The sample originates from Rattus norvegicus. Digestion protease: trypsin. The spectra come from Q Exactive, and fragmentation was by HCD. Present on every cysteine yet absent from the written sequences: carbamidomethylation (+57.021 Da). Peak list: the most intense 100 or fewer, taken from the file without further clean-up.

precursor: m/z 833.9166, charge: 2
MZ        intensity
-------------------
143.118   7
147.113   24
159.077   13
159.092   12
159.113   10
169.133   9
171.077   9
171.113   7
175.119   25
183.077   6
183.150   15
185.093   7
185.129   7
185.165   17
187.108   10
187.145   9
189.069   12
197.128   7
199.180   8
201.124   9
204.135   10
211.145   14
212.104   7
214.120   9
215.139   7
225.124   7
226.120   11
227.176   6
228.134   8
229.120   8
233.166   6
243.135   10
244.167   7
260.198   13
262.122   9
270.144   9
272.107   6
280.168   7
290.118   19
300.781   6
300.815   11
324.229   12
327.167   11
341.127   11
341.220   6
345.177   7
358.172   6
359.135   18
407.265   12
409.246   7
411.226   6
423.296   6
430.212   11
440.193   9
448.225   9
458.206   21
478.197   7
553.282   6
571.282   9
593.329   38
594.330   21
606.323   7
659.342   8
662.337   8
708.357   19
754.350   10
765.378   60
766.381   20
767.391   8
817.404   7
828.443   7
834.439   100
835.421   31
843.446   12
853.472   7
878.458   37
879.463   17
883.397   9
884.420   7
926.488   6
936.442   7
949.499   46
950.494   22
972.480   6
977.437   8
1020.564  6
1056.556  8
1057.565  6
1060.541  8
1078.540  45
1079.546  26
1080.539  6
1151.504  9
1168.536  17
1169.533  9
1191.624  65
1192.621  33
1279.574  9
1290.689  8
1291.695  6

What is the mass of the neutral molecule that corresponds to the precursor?
1665.819 Da, obtained as 2 × (m/z − 1.00728).

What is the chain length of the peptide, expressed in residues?
Peptide length = 16 residues.

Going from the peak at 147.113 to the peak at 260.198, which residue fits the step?
The gap comes to 113.085. The residue that fits is leucine or isoleucine (L/I), residue mass 113.084.

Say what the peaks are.
143.118 → internal-LG-CO
147.113 → y1
159.077 → internal-GT
159.113 → internal-SV-CO
171.113 → internal-LG
185.129 → internal-AL
187.108 → internal-SV
189.069 → b2
215.139 → internal-LE-CO
225.124 → internal-LE-H2O
243.135 → internal-LE
260.198 → y2
262.122 → a3
272.107 → b3-H2O
290.118 → b3
345.177 → internal-GTSV
359.135 → b4-H2O
407.265 → y3
458.206 → b5-H2O
593.329 → y5
594.330 → y5 isotope
708.357 → y6
765.378 → y7
766.381 → y7 isotope
767.391 → y7 2nd isotope
878.458 → y8
879.463 → y8 isotope
949.499 → y9
950.494 → y9 isotope
1060.541 → y10-H2O
1078.540 → y10
1079.546 → y10 isotope
1191.624 → y11
1192.621 → y11 isotope
1290.689 → y12
1291.695 → y12 isotope

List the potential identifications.
MGTSVLEALGDGEFIK (high, 90%)